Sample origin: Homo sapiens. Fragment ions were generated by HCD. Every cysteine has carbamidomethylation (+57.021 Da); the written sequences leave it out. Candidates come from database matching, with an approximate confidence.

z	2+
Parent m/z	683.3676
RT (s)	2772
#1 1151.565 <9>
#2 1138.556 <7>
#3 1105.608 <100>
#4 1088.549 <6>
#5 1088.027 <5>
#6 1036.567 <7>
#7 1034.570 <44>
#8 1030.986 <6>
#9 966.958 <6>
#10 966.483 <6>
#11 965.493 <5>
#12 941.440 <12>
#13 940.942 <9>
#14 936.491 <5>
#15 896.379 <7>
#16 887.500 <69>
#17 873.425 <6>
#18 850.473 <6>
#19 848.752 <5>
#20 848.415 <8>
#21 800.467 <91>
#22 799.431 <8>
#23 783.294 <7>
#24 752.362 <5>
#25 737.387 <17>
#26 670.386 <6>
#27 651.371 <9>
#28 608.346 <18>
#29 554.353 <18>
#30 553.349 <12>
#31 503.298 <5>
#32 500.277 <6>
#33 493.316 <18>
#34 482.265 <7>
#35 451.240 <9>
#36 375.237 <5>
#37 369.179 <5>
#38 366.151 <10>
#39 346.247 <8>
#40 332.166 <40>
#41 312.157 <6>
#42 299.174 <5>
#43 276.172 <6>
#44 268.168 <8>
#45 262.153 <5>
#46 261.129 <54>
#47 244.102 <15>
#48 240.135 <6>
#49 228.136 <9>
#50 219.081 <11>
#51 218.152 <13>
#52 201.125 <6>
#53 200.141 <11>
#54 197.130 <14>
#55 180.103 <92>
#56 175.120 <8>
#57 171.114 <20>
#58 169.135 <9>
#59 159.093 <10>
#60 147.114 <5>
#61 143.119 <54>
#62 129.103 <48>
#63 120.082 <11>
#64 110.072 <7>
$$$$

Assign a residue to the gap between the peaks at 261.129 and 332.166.
Observed 71.037, residue mass 71.037, matched to alanine (A).

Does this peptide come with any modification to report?
Yes - oxidation on M2.

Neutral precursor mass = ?
It comes to 1364.721 Da, via (m/z − 1.00728) × 2.

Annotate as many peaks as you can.
120.082 F immonium; 175.120 y1; 197.130 b2-CH4SO; 201.125 SL internal; 219.081 M[+15.9949]A internal; 261.129 b2; 262.153 y2; 268.168 b3-CH4SO; 332.166 b3; 366.151 M[+15.9949]AF internal; 375.237 y3; 503.298 y4; 651.371 prec-CH4SO++; 800.467 y7; 887.500 y8; 1034.570 y9; 1105.608 y10

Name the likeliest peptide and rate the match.
LM[+15.9949]AFSPSLQLSR - 99%

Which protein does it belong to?
Protocadherin alpha-12 (PCDHA12, Q9UN75), residues 769 to 780.